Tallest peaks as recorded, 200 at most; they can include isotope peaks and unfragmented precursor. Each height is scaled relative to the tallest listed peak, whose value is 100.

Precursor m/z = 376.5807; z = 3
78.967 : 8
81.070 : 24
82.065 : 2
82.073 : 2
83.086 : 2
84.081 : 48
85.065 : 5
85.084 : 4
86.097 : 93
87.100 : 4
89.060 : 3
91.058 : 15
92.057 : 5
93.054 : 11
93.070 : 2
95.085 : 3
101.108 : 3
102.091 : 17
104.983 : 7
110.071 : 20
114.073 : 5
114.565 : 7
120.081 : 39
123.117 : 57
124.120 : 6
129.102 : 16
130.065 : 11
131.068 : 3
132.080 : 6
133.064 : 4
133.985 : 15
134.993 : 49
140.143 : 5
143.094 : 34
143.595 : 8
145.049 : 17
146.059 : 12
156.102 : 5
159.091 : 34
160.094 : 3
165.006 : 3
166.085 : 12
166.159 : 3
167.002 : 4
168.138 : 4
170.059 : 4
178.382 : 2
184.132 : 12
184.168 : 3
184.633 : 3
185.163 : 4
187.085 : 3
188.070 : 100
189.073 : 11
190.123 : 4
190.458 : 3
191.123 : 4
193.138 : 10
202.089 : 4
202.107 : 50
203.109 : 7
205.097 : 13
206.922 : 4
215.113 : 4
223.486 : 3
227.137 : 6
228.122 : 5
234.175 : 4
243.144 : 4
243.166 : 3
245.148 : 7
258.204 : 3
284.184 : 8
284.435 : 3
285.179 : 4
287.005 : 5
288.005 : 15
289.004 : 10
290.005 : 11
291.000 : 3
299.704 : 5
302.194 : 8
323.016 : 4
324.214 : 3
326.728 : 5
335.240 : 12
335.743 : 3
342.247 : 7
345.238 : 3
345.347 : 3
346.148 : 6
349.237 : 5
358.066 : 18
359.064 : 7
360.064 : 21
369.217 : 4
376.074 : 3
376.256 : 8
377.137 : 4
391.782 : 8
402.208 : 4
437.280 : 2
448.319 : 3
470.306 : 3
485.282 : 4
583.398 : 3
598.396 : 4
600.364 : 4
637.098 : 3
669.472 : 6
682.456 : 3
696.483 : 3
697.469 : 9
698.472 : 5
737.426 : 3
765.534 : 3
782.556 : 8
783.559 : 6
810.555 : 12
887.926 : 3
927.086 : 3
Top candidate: KVTRIVLLW, probability 95%
Matched intensity: 22% | Bonds covered: 5 of 8 | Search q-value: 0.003 | Source protein: Rap guanine nucleotide exchange factor 6 (RAPGEF6, Q8TEU7) | Taxon: Homo sapiens
Marked peaks: 84.081 -> K-NH3 immonium, 85.084 -> K-NH3 immonium 13C, 86.097 -> L/I immonium, 87.100 -> L/I immonium 13C, 101.108 -> a1, 159.091 -> W immonium, 160.094 -> W immonium 13C, 187.085 -> y1-H2O, 205.097 -> y1, 243.166 -> b4 2+, 299.704 -> b5 2+, 349.237 -> b6 2+, 598.396 -> b5, 669.472 -> a6, 697.469 -> b6, 698.472 -> b6 13C, 782.556 -> a7, 783.559 -> a7 13C, 810.555 -> b7

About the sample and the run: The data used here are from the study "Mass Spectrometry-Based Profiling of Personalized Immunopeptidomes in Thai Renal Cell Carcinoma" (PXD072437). The sample was obtained from Homo sapiens. The sample: material: kidney tumour tissue; clinical group: renal cell carcinoma; extract: HLA class I immunopeptides (W6/32 immunoprecipitation); fraction: 8. Was there a digestion step? No, the peptides were measured without protease treatment. Instrument used: Q Exactive HF.